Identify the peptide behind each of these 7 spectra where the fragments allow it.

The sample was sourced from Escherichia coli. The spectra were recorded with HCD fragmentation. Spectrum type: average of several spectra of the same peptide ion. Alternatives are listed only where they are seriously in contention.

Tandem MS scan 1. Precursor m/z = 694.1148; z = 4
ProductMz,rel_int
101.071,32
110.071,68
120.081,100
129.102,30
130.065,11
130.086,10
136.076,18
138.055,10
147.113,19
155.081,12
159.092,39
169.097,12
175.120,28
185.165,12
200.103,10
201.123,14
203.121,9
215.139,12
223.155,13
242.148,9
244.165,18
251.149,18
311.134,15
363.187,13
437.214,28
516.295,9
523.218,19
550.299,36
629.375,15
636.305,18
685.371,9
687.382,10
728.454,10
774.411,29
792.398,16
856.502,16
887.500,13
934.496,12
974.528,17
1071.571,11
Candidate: QKVIVKHLDAIQNFGAM[+15.9949]DILC[+57.0215]TDK
Estimated confidence: 60%
Other candidates: other, probability 40%
Peak labels:
m/z 101.071: a1
m/z 110.071: immonium H
m/z 120.081: b2-H2O++
m/z 129.102: y1-H2O
m/z 130.086: y1-NH3
m/z 147.113: y1
m/z 363.187: y3
m/z 437.214: internal-HLDA
m/z 523.218: y4
m/z 636.305: y5

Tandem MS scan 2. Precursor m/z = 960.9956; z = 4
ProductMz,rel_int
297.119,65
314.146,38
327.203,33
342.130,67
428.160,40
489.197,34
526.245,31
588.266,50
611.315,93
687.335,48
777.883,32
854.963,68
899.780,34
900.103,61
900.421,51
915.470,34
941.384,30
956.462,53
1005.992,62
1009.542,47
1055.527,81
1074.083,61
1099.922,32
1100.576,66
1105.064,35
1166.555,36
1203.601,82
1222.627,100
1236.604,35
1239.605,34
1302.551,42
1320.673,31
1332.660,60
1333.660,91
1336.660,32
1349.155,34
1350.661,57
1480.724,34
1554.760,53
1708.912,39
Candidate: QGQMVPAFDKVVFSC[+57.0215]PVLEPTGPLHTQFGYHIIK
Estimated confidence: 60%
Other candidates: other, probability 40%
Peak labels:
m/z 297.119: b3-NH3
m/z 314.146: b3
m/z 428.160: b4-NH3
m/z 526.245: b5-H2O
m/z 854.963: y15++
m/z 1074.083: y19++
m/z 1099.922: y29+++
m/z 1320.673: y23++
m/z 1708.912: y15

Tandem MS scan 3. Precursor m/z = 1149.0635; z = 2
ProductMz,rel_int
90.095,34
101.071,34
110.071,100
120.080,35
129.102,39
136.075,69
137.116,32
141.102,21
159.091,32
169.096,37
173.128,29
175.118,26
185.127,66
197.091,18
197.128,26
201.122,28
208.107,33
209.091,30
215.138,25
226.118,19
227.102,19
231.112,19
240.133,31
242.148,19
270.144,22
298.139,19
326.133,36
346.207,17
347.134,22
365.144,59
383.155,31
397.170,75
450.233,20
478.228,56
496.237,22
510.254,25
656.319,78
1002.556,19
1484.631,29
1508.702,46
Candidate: QPSSLYIPESWQSFSRQEK
Estimated confidence: 60%
Other candidates: other, probability 40%
Peak labels:
m/z 101.071: a1
m/z 120.080: immonium F
m/z 129.102: y1-H2O
m/z 136.075: immonium Y
m/z 159.091: immonium W
m/z 208.107: b2-H2O
m/z 209.091: b2-NH3
m/z 226.118: b2
m/z 383.155: b4-NH3
m/z 496.237: b5-NH3
m/z 1508.702: y12

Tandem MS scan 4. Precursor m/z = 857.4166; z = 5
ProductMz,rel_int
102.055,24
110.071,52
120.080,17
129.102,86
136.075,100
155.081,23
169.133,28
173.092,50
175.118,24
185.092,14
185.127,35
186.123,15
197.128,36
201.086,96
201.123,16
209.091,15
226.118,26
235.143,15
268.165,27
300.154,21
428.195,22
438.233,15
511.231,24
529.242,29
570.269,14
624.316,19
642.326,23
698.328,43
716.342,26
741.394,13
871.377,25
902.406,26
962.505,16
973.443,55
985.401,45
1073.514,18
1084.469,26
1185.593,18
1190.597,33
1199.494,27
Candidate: QGCTIVQPLDMEVGAGTSHPMTCLRALGPEPMAAAYVQPSR
Estimated confidence: 60%
Other candidates: other, probability 40%
Peak labels:
m/z 102.055: immonium E
m/z 110.071: immonium H
m/z 136.075: immonium Y
m/z 175.118: y1
m/z 962.505: y9
m/z 1190.597: y11

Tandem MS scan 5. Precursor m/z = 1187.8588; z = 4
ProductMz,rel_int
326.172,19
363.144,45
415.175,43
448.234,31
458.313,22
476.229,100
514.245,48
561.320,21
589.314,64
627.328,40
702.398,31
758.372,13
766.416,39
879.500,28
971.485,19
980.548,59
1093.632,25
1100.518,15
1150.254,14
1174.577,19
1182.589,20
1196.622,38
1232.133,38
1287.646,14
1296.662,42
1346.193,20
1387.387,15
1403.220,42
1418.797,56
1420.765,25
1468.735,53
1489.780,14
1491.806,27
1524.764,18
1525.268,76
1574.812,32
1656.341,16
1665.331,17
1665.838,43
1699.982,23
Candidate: Q[-17.0265]HN[+0.9840]LIIFADEIYDKILYDDAEHHSIAPLAPDLLTITFNGLSK
Estimated confidence: 60%
Other candidates: other, probability 40%
Peak labels:
m/z 326.172: internal-PDL
m/z 766.416: y7
m/z 879.500: y8
m/z 980.548: y9
m/z 1093.632: y10
m/z 1418.797: y13
m/z 1665.838: b29++
m/z 1699.982: y16

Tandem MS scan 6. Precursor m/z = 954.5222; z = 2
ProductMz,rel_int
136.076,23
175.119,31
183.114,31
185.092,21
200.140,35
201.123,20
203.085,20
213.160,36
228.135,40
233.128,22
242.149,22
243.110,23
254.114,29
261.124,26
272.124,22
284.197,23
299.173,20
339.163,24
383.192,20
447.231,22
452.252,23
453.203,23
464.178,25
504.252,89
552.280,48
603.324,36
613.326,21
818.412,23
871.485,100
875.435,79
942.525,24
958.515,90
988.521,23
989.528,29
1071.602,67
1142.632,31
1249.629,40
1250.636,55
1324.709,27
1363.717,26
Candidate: PVADIAAQALSPQGIVAMR
Estimated confidence: 90%
Mods: none
Elemental formula: C83H142N24O25S
Explained intensity: 29%
Peak labels:
m/z 175.119: y1
m/z 284.197: internal-IVA
m/z 299.173: internal-QGI
m/z 383.192: b4
m/z 871.485: y8
m/z 958.515: y9
m/z 1071.602: y10
m/z 1142.632: y11
m/z 1324.709: y13-NH3

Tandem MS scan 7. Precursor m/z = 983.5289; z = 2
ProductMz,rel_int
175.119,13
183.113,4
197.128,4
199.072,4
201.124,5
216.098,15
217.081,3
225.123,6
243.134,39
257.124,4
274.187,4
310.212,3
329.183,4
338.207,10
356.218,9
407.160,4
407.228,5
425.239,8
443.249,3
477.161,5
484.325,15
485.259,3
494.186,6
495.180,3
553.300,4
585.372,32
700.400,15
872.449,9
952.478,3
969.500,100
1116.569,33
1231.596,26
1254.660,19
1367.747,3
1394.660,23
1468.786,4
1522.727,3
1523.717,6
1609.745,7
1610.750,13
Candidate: QGAQLTLPGEQFLTHAVR
Estimated confidence: 90%
Mods: none
Elemental formula: C87H140N26O26
Explained intensity: 10%
Peak labels:
m/z 175.119: y1
m/z 257.124: b3
m/z 274.187: y2
m/z 1254.660: y11
m/z 1367.747: y12
m/z 1468.786: y13